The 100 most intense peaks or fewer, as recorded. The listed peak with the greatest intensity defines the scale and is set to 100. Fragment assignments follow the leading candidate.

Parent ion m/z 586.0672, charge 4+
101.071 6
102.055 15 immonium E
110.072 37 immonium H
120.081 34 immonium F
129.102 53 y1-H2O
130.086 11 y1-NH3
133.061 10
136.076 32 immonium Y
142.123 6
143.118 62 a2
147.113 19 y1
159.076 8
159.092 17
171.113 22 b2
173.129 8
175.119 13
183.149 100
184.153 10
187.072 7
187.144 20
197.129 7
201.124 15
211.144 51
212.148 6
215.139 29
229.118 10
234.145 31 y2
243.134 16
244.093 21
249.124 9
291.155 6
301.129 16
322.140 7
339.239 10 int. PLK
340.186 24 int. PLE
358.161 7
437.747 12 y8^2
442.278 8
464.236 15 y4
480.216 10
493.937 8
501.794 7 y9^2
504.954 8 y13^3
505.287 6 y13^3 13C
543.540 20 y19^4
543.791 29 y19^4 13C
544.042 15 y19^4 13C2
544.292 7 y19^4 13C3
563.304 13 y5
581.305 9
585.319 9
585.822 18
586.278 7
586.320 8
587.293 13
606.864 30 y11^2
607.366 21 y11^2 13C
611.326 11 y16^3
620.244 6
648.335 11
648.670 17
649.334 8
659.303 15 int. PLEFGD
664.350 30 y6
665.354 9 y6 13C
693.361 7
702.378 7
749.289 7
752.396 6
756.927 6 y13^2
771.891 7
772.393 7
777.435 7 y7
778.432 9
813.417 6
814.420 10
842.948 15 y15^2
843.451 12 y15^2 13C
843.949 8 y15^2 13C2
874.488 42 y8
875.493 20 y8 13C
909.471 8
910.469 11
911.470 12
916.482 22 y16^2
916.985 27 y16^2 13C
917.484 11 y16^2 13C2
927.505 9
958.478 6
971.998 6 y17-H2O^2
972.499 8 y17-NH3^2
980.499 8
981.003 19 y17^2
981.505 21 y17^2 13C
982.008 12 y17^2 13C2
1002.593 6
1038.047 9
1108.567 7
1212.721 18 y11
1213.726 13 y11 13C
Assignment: AVPLEFGDYHPLKPITVTESK
Probability correct: 99%
Modifications: none; Formula: C109H169N25O32; Calculated mass: 2340.2365 Da; Precursor mass error: +1.3 ppm; Intensity explained: 56%; Species: Homo sapiens

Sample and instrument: The material is from Homo sapiens. Sample conditions: material: bladder tissue; method: LC-MS/MS, Q Exactive HF. Fragmented using HCD.